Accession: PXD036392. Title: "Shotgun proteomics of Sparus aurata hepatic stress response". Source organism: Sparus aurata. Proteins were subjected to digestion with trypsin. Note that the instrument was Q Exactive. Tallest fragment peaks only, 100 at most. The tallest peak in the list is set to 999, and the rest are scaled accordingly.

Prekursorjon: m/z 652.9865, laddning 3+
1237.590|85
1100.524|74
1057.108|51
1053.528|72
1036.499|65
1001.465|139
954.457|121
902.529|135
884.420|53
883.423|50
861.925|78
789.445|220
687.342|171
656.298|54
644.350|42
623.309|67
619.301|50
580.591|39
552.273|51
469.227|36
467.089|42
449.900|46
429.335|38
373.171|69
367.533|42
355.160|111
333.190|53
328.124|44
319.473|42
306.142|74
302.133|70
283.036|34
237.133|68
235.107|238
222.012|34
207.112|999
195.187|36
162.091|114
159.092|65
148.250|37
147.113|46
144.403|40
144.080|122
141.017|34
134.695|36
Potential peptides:
* SFATEAIHVGQEPEQWK (confident, 99%)
Modified residues: none
Molecular formula: C88H129N23O28
Monoisotopic mass: 1955.9377 Da
Error: -0.0 ppm
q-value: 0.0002
Source protein: Cystathionine gamma-lyase (CTH, A0A671Z3D7)
Protein positions: 21-37
Explained peaks:
147.11,y1
159.09,imm W
207.11,a2
235.11,b2
237.13,HV internal
302.13,ATE internal
306.14,b3
333.19,y2
355.16,QEP internal
373.17,ATEA internal
619.30,y10^2+
687.34,y5
861.93,y15^2+
1001.47,y8
1100.52,y9
1237.59,y10